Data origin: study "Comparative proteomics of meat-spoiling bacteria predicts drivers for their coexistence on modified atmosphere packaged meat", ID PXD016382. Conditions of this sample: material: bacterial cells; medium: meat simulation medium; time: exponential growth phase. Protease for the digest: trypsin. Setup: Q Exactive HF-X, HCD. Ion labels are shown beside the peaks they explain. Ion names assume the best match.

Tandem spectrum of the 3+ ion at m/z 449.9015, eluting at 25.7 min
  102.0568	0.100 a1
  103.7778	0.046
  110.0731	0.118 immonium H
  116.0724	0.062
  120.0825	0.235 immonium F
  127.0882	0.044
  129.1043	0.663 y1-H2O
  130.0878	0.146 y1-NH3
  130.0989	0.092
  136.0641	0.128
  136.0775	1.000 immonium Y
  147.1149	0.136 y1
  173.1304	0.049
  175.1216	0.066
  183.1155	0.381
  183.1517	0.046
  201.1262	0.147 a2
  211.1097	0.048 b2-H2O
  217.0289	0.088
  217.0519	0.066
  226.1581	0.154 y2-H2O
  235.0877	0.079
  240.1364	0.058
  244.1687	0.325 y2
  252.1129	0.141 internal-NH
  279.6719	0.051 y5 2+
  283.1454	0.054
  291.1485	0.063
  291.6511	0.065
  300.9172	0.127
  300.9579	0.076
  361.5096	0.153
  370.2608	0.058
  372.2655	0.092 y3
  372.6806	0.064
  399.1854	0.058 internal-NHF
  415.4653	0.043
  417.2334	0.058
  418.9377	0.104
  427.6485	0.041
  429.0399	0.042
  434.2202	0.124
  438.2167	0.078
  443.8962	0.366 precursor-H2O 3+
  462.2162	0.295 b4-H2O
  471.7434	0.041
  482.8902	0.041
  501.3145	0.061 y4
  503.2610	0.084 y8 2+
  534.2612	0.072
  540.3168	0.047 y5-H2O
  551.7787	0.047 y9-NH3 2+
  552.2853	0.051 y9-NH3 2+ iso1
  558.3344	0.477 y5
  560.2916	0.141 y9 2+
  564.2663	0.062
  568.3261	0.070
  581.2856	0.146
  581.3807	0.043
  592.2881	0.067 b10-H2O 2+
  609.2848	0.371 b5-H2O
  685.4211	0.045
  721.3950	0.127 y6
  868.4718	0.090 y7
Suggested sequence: EVNHFYGEKPK
Confidence in the match: confident
Other contenders: -
Elemental formula: C62H90N16O18; Calculated monoisotopic mass: 1346.6619 Da; Error: +15.4 ppm; Intensity explained: 66%; Bonds covered: 9 of 10; Neutral mass: 1346.683 Da; Residues whose order the peaks leave open: E1-V2